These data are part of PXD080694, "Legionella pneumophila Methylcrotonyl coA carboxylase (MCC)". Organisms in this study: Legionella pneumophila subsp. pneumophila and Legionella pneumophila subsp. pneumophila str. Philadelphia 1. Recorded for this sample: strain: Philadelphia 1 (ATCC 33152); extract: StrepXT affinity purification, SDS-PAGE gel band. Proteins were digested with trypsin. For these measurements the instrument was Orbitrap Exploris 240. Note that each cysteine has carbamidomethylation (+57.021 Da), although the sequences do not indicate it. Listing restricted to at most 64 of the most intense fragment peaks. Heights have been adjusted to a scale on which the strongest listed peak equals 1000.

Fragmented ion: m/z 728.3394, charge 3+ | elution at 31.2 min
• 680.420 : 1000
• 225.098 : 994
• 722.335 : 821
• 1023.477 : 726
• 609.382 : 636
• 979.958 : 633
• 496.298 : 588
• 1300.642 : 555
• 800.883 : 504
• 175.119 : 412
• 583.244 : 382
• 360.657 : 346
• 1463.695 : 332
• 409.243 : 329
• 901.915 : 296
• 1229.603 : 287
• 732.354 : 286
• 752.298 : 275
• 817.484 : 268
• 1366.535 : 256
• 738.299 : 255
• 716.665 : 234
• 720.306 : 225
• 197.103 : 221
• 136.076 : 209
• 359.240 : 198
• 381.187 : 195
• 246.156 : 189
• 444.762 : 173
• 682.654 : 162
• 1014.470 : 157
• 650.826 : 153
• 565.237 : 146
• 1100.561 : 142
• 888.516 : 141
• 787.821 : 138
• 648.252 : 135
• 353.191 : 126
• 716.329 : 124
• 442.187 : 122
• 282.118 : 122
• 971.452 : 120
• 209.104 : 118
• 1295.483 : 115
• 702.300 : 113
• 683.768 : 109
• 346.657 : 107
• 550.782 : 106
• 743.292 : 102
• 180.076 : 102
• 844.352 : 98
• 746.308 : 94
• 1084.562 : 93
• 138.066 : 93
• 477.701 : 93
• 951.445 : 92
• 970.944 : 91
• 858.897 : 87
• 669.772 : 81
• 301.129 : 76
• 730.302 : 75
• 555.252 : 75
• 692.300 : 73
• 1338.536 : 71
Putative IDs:
1. HSGVSDHYAEN(-nh3)DAHALHLAR - 0.75
2. another sequence or form - 0.25
Precursor neutral mass: 2181.996 Da
Fragment assignments:
175.119	y1
246.156	y2
359.240	y3
496.298	y4
609.382	y5
680.420	y6
817.484	y7
409.243	y7 2+
888.516	y8
444.762	y8 2+
1100.561	y10
550.782	y10 2+
1229.603	y11
1300.642	y12
650.826	y12 2+
1463.695	y13
732.354	y13 2+
800.883	y14 2+
901.915	y16 2+
951.445	y17 2+
979.958	y18 2+
1023.477	y19 2+
682.654	y19 3+
225.098	b2
282.118	b3
381.187	b4
583.244	b6
720.306	b7
360.657	b7 2+
442.187	b8 2+
1295.483	b12
648.252	b12 2+
1366.535	b13
683.768	b13 2+
752.298	b14 2+
787.821	b15 2+
844.352	b16 2+
970.944	y18-H2O 2+
971.452	y18-NH3 2+
1014.470	y19-H2O 2+
565.237	b6-H2O
702.300	b7-H2O
743.292	b14-H2O 2+
197.103	a2
353.191	a4
555.252	a6
1338.536	a13
722.335	parent-H2O 3+
209.104	int AH
301.129	int HY
136.076	imm. Y